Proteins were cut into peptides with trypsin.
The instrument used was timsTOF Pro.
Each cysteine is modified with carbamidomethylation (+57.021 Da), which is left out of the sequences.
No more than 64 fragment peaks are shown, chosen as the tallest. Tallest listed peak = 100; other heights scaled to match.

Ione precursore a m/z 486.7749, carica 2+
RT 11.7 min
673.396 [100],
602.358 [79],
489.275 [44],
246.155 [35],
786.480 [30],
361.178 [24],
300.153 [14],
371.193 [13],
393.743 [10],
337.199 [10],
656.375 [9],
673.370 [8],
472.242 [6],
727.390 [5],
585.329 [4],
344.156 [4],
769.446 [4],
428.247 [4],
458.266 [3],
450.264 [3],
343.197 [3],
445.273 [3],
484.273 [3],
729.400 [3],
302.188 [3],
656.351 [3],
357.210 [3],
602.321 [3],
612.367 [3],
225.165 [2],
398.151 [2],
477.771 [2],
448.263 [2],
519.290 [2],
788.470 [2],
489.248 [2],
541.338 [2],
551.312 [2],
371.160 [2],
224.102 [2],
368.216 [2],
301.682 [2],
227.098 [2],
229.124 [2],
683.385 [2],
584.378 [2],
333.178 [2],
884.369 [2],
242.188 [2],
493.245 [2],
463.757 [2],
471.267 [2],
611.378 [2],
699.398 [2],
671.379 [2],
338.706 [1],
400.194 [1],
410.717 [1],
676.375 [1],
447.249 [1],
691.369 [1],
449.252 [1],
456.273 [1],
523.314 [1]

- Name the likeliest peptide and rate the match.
  1) GELALKDAR [0.99]

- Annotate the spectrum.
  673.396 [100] [y6+],
602.358 [79] [y5+],
489.275 [44] [y4+],
246.155 [35] [y2+],
786.480 [30] [y7+],
361.178 [24] [y3+],
300.153 [14] [b3+],
371.193 [13] [b4+],
393.743 [10] [y7++],
337.199 [10] [y6++],
656.375 [9] [y6-NH3+],
673.370 [8] [n/a],
472.242 [6] [y4-NH3+],
727.390 [5] [b7+],
585.329 [4] [y5-NH3+],
344.156 [4] [y3-NH3+],
769.446 [4] [y7-NH3+],
428.247 [4] [int. ALKD],
458.266 [3] [y8++],
450.264 [3] [n/a],
343.197 [3] [a4+],
445.273 [3] [n/a],
484.273 [3] [b5+],
729.400 [3] [n/a],
302.188 [3] [n/a],
656.351 [3] [n/a],
357.210 [3] [int. LKD],
602.321 [3] [n/a],
612.367 [3] [b6+],
225.165 [2] [n/a],
398.151 [2] [n/a],
477.771 [2] [p-H2O++],
448.263 [2] [n/a],
519.290 [2] [n/a],
788.470 [2] [n/a],
489.248 [2] [n/a],
541.338 [2] [n/a],
551.312 [2] [n/a],
371.160 [2] [n/a],
224.102 [2] [n/a],
368.216 [2] [n/a],
301.682 [2] [y5++],
227.098 [2] [n/a],
229.124 [2] [y2-NH3+],
683.385 [2] [n/a],
584.378 [2] [n/a],
333.178 [2] [n/a],
884.369 [2] [n/a],
242.188 [2] [n/a],
493.245 [2] [n/a],
463.757 [2] [n/a],
471.267 [2] [y4-H2O+],
611.378 [2] [n/a],
699.398 [2] [a7+],
671.379 [2] [n/a],
338.706 [1] [n/a],
400.194 [1] [n/a],
410.717 [1] [n/a],
676.375 [1] [n/a],
447.249 [1] [n/a],
691.369 [1] [n/a],
449.252 [1] [y8-H2O++],
456.273 [1] [n/a],
523.314 [1] [n/a]

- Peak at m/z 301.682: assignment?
  The ion y5++ gives the peak at m/z 301.682; it corresponds to the last 5 residues (LKDAR), charge 2+.